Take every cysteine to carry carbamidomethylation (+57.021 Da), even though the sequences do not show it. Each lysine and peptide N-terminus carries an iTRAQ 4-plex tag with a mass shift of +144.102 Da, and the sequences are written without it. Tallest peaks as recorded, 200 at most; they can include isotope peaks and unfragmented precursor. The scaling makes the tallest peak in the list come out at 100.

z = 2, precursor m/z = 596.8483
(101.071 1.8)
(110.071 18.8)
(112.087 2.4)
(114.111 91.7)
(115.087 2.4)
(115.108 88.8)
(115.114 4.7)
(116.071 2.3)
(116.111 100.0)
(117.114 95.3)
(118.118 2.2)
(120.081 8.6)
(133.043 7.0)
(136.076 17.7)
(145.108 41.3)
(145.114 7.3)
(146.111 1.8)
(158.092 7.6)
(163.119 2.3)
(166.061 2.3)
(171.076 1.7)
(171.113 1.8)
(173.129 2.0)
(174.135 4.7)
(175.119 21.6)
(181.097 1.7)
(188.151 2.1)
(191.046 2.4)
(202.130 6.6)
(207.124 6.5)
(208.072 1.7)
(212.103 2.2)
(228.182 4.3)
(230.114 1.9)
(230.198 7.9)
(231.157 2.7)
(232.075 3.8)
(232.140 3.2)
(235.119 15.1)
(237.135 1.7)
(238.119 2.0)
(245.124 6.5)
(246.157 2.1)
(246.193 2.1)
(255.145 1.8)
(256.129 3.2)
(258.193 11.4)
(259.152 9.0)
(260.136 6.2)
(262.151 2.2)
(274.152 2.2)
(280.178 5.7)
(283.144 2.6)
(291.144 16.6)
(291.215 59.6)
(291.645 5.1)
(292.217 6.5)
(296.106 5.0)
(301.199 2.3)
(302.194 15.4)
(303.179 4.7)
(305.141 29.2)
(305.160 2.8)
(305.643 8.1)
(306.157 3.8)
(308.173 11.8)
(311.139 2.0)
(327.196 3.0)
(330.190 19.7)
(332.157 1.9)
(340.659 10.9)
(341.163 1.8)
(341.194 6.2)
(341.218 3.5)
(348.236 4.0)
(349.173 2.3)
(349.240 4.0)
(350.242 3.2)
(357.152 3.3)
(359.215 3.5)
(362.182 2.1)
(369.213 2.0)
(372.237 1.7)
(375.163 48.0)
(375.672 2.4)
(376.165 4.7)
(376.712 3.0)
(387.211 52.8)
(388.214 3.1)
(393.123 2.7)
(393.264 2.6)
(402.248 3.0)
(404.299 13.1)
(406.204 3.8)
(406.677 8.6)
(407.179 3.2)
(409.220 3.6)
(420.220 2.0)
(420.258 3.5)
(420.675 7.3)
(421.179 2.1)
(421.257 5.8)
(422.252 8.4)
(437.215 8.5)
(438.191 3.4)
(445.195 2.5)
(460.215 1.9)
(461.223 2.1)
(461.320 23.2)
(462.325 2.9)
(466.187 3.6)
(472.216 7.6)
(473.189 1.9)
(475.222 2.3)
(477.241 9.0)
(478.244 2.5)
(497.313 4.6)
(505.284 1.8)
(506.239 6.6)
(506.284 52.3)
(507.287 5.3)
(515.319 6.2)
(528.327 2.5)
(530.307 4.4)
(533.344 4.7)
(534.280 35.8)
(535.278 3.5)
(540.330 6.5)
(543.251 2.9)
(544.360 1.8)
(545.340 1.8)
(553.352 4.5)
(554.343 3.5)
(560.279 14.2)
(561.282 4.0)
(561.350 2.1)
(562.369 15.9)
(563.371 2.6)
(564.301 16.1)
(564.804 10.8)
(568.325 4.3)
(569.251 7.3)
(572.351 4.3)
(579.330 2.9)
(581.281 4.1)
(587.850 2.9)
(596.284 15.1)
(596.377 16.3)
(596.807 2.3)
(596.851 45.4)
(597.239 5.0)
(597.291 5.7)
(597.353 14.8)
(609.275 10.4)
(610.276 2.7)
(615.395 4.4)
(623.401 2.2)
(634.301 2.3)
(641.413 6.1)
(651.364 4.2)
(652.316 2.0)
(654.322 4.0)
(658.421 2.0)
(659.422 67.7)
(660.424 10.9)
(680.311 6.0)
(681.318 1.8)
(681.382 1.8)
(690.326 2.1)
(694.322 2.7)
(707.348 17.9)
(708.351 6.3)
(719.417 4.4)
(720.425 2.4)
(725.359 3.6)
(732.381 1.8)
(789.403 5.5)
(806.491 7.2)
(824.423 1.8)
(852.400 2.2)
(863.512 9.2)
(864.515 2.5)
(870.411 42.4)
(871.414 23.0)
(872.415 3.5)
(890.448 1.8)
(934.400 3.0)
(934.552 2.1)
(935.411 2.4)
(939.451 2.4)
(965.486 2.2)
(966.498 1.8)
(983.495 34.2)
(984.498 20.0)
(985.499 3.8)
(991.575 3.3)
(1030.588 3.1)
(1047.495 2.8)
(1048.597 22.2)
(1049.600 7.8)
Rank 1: GGAGFPTGLK
How sure: 99%
Competing matches: none in contention
Mods: only the fixed ones
Calculated monoisotopic mass: 1191.6855 Da
Mass error: -2.9 ppm
Share of listed intensity explained: 51%
Bond coverage: 9 of 9
Protein match: NADH dehydrogenase [ubiquinone] flavoprotein 1, mitochondrial (Ndufv1, Q91YT0)
Residues: 89-98
Stretches of unproven order: none
Fragment assignments:
114.111 tag reporter
115.108 tag reporter
115.114 tag reporter
116.111 tag reporter
117.114 tag reporter
118.118 tag reporter iso1
120.081 Imm-F
145.108 whole tag
146.111 whole tag iso1
174.135 a1
202.130 b1
231.157 a2
238.119 int. PTG-18
256.129 int. PTG
259.152 b2
291.215 y1
292.217 y1 iso1
302.194 a3
330.190 b3
359.215 a4
369.213 int. PTGL
387.211 b4
388.214 b4 iso1
404.299 y2
461.320 y3
462.325 y3 iso1
506.284 a5
507.287 a5 iso1
534.280 b5
544.360 y4-18
545.340 y4-17
562.369 y4
563.371 y4 iso1
587.850 parent-18^2
596.851 parent^2
597.353 parent^2 iso1
641.413 y5-18
659.422 y5
660.424 y5 iso1
732.381 b7
789.403 b8
806.491 y6
863.512 y7
864.515 y7 iso1
934.552 y8
991.575 y9

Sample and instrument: In terms of species, the sample is from Mus musculus. Conditions of this sample: material: sperm; itraq mix: Cmtm4 knockout and wild type. The peptides result from digestion with trypsin. The instrument used was Q Exactive.